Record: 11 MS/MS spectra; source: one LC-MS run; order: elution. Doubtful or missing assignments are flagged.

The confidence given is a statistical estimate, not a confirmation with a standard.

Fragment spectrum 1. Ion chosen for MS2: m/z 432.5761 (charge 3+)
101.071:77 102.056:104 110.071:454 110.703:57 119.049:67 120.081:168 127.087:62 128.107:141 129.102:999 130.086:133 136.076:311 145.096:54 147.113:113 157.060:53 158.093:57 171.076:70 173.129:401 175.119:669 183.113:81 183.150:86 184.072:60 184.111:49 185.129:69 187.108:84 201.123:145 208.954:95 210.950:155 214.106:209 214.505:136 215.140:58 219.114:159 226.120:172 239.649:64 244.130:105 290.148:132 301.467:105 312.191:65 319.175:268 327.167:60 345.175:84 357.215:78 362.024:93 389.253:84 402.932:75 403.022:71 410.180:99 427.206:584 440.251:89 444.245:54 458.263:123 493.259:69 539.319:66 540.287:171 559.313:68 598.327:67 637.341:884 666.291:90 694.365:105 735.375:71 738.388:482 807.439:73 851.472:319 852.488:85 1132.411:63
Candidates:
1. VTDKLTPIHDR isolated at M+1 (fairly confident, 90%)
What each peak is: 110.071 [imm. H] | 158.093 [y1-NH3] | 173.129 [a2] | 175.119 [y1] | 183.113 [b2-H2O] | 201.123 [b2] | 214.106 [y3^2] | 215.140 [int(LT)] | 244.130 [int(DK)] | 290.148 [y2] | 312.191 [int(LTP)] | 319.175 [y5^2] | 327.167 [int(TDK-H2O)] | 345.175 [int(TDK)] | 357.215 [int(DKL)] | 410.180 [y3-NH3] | 427.206 [y3] | 444.245 [b4] | 458.263 [int(TDKL)] | 539.319 [b5-H2O] | 540.287 [y4] | 598.327 [y10^2] | 637.341 [y5] | 738.388 [y6] | 851.472 [y7]

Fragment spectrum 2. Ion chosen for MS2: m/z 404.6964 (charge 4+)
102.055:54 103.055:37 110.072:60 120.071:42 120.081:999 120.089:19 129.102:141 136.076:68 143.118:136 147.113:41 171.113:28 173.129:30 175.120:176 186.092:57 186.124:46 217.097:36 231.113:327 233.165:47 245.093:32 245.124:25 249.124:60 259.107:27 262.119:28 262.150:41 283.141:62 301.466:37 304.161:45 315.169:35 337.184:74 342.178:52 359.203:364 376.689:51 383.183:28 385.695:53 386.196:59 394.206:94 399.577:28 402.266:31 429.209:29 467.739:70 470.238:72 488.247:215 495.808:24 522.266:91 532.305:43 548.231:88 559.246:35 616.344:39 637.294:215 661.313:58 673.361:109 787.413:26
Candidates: unknown

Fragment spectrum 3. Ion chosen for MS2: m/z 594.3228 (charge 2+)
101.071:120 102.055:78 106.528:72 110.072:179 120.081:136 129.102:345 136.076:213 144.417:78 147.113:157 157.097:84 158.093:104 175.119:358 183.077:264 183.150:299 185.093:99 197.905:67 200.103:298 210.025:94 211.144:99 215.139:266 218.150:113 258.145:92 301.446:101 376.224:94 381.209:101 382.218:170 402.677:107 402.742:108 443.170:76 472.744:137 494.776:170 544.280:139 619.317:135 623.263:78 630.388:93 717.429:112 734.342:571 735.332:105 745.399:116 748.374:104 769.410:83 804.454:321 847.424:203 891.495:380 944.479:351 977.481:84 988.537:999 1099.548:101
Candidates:
1. AQPSSSSAALLR (confident, 98%)
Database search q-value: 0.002
What each peak is: 101.071 [imm. Q] | 158.093 [y1-NH3] | 175.119 [y1] | 183.077 [b2-NH3] | 200.103 [b2] | 494.776 [y10^2] | 630.388 [y6] | 717.429 [y7] | 804.454 [y8] | 891.495 [y9] | 988.537 [y10]

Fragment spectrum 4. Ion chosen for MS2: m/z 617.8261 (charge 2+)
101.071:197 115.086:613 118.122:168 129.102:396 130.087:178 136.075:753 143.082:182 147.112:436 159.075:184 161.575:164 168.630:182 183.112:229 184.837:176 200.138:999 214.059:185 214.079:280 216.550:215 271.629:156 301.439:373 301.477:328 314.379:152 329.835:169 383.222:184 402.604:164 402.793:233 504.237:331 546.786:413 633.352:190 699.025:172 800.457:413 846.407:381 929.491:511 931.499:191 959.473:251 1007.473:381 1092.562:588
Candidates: no confident match

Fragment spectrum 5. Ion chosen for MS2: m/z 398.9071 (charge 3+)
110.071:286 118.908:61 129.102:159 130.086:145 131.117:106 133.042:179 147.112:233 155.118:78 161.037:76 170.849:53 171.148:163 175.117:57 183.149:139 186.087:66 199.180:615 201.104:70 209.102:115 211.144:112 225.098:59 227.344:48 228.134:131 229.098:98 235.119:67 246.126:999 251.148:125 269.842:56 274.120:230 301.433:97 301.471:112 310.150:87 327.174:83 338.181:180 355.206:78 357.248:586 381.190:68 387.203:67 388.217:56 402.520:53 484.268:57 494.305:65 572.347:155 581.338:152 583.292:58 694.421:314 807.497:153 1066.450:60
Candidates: unknown

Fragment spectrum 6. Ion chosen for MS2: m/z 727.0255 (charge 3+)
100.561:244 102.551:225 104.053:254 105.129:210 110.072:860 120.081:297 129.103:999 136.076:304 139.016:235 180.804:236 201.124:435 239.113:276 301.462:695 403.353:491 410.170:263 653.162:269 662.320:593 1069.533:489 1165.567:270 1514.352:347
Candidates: unknown

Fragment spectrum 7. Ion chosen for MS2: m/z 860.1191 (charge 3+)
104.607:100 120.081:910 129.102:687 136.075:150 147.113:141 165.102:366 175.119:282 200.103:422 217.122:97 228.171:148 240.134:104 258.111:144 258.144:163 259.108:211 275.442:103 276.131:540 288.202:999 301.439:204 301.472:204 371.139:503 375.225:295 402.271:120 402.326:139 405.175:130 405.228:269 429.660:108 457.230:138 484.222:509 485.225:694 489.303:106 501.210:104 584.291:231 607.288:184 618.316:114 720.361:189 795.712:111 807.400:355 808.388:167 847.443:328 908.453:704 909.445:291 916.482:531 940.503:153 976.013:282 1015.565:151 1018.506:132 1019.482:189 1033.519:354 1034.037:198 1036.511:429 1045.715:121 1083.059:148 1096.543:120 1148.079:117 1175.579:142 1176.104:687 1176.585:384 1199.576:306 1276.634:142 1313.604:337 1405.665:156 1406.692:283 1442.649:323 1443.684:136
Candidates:
1. VKGEVDASVPELEGDLRGPQVDIR (fairly confident, 90%)
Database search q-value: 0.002
What each peak is: 175.119 [y1] | 228.171 [b2] | 288.202 [y2] | 847.443 [y15^2] | 940.503 [y17^2] | 976.013 [y18^2] | 1033.519 [y19^2] | 1083.059 [y20^2] | 1176.104 [y22^2]
Likely co-fragmented peptide: AQLETC[+57.0215]VGQLQDSLR, charge 2, m/z 859.43; its peaks: 200.103 [b2] | 618.316 [y5] | 916.482 [y8] | 1175.579 [y10] | 1276.634 [y11] | 1405.665 [y12]

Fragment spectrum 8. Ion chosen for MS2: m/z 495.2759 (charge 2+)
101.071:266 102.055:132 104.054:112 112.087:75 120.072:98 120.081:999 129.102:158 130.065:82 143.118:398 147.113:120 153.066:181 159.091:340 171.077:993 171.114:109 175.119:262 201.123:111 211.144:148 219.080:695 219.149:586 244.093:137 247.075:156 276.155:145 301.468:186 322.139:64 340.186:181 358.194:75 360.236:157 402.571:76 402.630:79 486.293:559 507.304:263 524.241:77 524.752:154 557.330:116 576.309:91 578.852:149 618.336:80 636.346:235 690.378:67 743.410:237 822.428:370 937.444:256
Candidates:
1. FVWAPLEK (fairly confident, 90%)
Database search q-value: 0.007
What each peak is: 102.055 [imm. E] | 120.081 [imm. F] | 129.102 [y1-H2O] | 147.113 [y1] | 159.091 [imm. W] | 219.149 [a2] | 276.155 [y2] | 340.186 [int(PLE)] | 486.293 [y4] | 557.330 [y5] | 743.410 [y6]

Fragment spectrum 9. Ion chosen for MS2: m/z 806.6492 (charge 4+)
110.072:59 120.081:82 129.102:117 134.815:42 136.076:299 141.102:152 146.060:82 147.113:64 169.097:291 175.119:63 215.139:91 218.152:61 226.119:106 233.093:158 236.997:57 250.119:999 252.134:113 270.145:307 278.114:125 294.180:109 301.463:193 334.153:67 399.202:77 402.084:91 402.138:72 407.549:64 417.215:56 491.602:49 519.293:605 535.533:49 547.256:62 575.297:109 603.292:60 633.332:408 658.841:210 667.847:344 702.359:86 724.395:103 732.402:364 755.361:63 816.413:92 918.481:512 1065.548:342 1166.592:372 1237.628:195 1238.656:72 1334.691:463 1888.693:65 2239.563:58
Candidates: no confident match

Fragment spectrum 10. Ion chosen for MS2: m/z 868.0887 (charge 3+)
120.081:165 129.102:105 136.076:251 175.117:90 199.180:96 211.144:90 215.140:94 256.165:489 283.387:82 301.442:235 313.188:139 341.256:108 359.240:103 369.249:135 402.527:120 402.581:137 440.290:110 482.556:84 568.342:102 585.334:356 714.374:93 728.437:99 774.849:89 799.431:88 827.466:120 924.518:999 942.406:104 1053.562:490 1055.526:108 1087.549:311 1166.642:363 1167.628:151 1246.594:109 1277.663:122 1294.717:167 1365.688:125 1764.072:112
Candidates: not identified

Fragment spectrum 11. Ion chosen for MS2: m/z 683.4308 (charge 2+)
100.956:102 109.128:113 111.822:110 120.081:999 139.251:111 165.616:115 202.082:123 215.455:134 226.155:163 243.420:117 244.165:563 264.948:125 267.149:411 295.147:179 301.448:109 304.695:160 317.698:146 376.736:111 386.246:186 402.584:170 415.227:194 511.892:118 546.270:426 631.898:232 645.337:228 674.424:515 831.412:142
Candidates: not identified

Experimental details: Species: Sus scrofa domesticus. Proteins were digested with trypsin. Tandem mass spectra were obtained on Q Exactive HF by means of HCD fragmentation.